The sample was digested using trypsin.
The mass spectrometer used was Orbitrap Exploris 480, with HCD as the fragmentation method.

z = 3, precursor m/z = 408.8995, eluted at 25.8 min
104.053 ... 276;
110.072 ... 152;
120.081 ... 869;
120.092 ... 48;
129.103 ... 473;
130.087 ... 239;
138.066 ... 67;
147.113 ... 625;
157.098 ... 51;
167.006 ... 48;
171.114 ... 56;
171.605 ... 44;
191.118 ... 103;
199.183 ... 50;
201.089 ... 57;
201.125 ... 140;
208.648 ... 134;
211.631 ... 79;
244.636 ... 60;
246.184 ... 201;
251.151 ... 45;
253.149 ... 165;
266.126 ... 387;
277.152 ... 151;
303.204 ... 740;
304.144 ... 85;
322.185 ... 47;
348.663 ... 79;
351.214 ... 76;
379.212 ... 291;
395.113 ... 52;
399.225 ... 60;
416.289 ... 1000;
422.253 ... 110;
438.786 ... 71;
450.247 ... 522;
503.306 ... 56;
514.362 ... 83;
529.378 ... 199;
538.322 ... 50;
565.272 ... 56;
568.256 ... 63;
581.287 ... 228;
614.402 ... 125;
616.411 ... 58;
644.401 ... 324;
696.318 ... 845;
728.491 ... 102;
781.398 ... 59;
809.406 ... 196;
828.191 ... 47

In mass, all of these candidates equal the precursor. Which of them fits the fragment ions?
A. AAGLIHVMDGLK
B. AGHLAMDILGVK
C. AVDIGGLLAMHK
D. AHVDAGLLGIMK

AGHLAMDILGVK, labeled B. Matched b and y ions by option: 1 for A, 14 for B, 3 for C and 1 for D.

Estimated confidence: near certain
Fragment assignments: 104.053 (imm(M)), 110.072 (imm(H)), 129.103 (y1-H2O), 130.087 (y1-NH3), 147.113 (y1), 157.098 (int(GV)), 171.114 (int(LG)), 208.648 (y4(2+)), 246.184 (y2), 251.151 (int(HL)), 266.126 (b3), 303.204 (y3), 348.663 (b7(2+)), 351.214 (a4), 379.212 (b4), 399.225 (int(DILG)), 416.289 (y4), 422.253 (a5), 450.247 (b5), 529.378 (y5), 581.287 (b6), 644.401 (y6), 696.318 (b7), 809.406 (b8)